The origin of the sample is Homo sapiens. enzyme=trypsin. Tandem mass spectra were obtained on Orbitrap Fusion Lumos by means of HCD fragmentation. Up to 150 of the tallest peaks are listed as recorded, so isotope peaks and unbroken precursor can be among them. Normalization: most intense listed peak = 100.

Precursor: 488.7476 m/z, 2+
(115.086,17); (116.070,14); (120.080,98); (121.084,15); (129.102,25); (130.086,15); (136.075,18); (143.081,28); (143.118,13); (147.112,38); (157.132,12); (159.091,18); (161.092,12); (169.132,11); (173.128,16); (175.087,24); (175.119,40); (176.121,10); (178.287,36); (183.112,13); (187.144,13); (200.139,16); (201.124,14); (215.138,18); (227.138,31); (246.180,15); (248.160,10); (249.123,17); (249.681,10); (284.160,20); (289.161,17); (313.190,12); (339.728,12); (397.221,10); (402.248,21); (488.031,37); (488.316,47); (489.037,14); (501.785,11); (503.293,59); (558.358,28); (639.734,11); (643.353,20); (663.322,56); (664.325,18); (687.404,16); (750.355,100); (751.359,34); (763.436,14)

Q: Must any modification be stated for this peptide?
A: Yes, the peptide has acetylation on the N-terminus and carbamidomethylation on C4.

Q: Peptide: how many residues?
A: Number of residues: 8.

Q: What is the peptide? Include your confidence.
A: (ac)-ALSC(cam)TLNR [0.99]

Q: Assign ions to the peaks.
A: 175.119 y_1+; 176.121 y_1+ isotope; 227.138 b_2+; 289.161 y_2+; 402.248 y_3+; 503.293 y_4+; 663.322 y_5+; 664.325 y_5+ isotope; 750.355 y_6+; 751.359 y_6+ isotope